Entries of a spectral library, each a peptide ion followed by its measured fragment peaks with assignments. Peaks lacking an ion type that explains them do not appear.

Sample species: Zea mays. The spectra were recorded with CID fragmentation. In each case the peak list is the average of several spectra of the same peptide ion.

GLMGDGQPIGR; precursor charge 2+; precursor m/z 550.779
232.136	3	y2
302.148	1	b3
304.091	3	internal-MGD
345.219	2	y3
358.130	2	internal-GDGQ
359.170	2	b4
361.112	1	internal-MGDG
424.262	1	y4-H2O
425.243	5	y4-NH3
442.270	43	y4
456.182	2	b5-H2O
456.712	1	y9-H2O++
457.205	1	y9-NH3++
465.720	4	y9++
474.194	2	b5
513.204	1	b6-H2O
541.766	4	prec-H2O++
553.302	2	y5-NH3
570.327	7	y5
610.319	2	y6-NH3
627.348	36	y6
631.277	1	a7
641.262	3	b7-H2O
642.257	1	b7-H2O iso1
659.273	3	b7
725.347	2	y7-NH3
742.374	23	y7
756.323	1	b8
781.384	4	y8-H2O
782.370	5	y8-NH3
799.394	100	y8
912.424	2	y9-H2O
913.414	3	y9-NH3
930.434	40	y9
Confidence: 99%